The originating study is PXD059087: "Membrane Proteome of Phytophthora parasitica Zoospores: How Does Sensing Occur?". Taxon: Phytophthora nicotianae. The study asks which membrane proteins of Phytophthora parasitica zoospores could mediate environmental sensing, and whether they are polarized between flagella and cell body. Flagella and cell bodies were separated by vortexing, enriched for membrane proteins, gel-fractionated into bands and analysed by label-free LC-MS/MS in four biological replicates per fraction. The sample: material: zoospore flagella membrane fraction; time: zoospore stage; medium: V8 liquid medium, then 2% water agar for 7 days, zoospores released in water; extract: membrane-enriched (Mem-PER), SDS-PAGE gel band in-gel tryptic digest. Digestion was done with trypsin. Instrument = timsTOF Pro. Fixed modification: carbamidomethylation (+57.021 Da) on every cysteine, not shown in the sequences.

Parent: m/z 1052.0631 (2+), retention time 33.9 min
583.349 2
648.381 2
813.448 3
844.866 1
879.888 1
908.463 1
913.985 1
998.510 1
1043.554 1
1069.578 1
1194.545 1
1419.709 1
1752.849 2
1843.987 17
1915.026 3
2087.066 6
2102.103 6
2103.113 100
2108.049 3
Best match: TSAPLLTEQGSGAEILVTGMK, probability 90%
PTMs: none; Chemical formula: C90H155N23O32S; Monoisotopic mass: 2102.0929 Da; Precursor error: +8.9 ppm; Bonds covered: 7 of 20; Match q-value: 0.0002; Protein: ATP synthase subunit beta (AM587_10013144, W2GK80); Protein positions: 136-156; Organism: Phytophthora nicotianae
Marked peaks:
583.349 2 b6
648.381 2 y6
813.448 3 b8
844.866 1 unassigned
879.888 1 unassigned
908.463 1 unassigned
913.985 1 y18-NH3(2+)
998.510 1 b10
1043.554 1 p-NH3(2+)
1069.578 1 unassigned
1194.545 1 unassigned
1419.709 1 y14
1752.849 2 unassigned
1843.987 17 y18
1915.026 3 y19
2087.066 6 unassigned
2102.103 6 unassigned
2103.113 100 p
2108.049 3 unassigned